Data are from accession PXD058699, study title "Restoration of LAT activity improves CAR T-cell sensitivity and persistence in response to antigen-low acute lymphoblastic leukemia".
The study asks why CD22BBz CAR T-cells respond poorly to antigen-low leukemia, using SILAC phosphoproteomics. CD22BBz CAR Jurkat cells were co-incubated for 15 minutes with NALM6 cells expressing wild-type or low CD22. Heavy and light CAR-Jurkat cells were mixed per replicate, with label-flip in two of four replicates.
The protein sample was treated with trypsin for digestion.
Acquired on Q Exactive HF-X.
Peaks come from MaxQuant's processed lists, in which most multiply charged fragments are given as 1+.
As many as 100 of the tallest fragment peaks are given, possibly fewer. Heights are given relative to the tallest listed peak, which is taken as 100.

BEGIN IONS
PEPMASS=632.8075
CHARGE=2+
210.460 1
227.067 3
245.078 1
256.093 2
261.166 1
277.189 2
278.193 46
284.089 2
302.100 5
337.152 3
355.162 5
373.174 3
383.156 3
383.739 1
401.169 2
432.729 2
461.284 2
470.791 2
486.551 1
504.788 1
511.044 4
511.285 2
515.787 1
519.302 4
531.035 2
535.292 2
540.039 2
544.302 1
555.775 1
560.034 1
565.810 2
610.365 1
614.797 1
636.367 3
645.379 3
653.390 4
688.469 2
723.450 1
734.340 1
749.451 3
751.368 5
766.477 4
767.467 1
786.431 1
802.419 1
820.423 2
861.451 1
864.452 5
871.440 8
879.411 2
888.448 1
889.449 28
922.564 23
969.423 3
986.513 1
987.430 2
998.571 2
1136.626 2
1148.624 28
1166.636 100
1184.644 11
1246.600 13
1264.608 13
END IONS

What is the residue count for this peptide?
Number of residues: 11.

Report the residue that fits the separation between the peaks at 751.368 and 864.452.
Gap 113.084: leucine or isoleucine (L/I), residue mass 113.084.

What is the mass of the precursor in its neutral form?
With 1.00728 as the proton mass, (m/z − 1.00728) × 2 = 1263.600 Da.

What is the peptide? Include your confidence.
EDGVLGSR(+6)S(ph)PR(+6)
Estimated probability: 98%

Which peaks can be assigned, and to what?
227.067 b2-H2O; 245.078 b2; 261.166 y2-NH3; 278.193 y2; 284.089 b3-H2O; 302.100 b3; 373.174 a4; 383.156 b4-H2O; 383.739 y7-H3PO4²⁺; 401.169 b4; 432.729 y7²⁺; 519.302 y10-H3PO4²⁺; 653.390 y6-H3PO4; 734.340 y6-NH3; 751.368 y6; 766.477 y7-H3PO4; 802.419 b8-H2O; 820.423 b8; 864.452 y7; 889.449 b9-H3PO4; 922.564 y9-H3PO4; 969.423 b9-H2O; 986.513 b10-H3PO4; 987.430 b9; 1264.608 precursor